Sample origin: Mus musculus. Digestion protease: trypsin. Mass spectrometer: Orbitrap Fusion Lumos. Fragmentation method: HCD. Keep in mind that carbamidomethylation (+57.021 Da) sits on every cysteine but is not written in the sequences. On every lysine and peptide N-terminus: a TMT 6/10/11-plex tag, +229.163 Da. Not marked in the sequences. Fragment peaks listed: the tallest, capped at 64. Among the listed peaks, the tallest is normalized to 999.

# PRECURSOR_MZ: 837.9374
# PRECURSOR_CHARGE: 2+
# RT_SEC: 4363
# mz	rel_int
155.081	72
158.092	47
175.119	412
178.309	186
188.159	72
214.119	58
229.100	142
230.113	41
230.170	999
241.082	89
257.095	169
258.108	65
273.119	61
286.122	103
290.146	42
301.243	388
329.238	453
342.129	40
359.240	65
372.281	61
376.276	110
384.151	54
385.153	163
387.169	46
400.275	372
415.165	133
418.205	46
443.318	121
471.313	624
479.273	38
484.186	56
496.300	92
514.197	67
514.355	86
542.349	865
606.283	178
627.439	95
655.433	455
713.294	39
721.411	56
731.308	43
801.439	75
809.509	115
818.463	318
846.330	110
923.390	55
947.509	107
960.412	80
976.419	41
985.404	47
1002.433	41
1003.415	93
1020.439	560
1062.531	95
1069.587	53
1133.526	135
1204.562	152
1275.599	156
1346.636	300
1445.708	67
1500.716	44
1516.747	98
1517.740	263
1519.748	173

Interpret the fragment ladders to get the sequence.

At charge 2+, a precursor m/z of 837.9374 gives a neutral mass of 1673.860 Da.

y ladder from the C-terminus, baseline water + proton = 19.018:
y1 175.119: +156.101 = R
y2 290.146: +115.027 = D
y3 418.205: +128.059 = Q
y5 606.283: +188.078 = a gap that fits G + M, or S + T (order open)
y ion 923.390: +317.107 = a gap that fits M + W (order open)
y ion 1020.439: +97.049 = P
y ion 1133.526: +113.087 = L/I
y ion 1204.562: +71.036 = A
y ion 1275.599: +71.037 = A
y ion 1346.636: +71.037 = A
Going from the last y ion to the whole peptide (MH+): 328.23 = V with the terminal +229.16

We read the b series from the N-terminus, starting from a proton (1.007):
b1 329.238: +328.231 = V with the terminal +229.16
b2 400.275: +71.037 = A
b3 471.313: +71.038 = A
b4 542.349: +71.036 = A
b5 655.433: +113.084 = L/I
b7 809.509: +154.076 = a gap that fits G + P (order open)
b9 1069.587: +260.078 = a gap that fits E + M (order open)

The complement of y 923.390 lies 57.02 from b 809.509: G

So far the sequence reads VAAALPG[260.078][188.078]QDR, with masses in place of the unread parts. Any L could be I.

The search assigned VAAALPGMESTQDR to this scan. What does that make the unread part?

260.078 Da is ME, whose residues add up to 260.083.
188.078 Da is ST, whose residues add up to 188.080.
Calculated mass 1673.861 Da; observed 1673.860 Da.

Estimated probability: 99%
Labelled peaks:
m/z 155.081: int(PG)
m/z 158.092: y1-NH3
m/z 175.119: y1
m/z 214.119: int(AAA)
m/z 230.113: int(TQ)
m/z 230.170: whole tag
m/z 273.119: y2-NH3
m/z 286.122: int(PGM)
m/z 290.146: y2
m/z 301.243: a1
m/z 329.238: b1
m/z 372.281: a2
m/z 400.275: b2
m/z 415.165: int(PGME)
m/z 418.205: y3
m/z 443.318: a3
m/z 471.313: b3
m/z 514.355: a4
m/z 542.349: b4
m/z 606.283: y5
m/z 627.439: a5
m/z 655.433: b5
m/z 809.509: b7
m/z 923.390: y8
m/z 1002.433: y9-H2O
m/z 1003.415: y9-NH3
m/z 1020.439: y9
m/z 1069.587: b9
m/z 1133.526: y10
m/z 1204.562: y11
m/z 1275.599: y12
m/z 1346.636: y13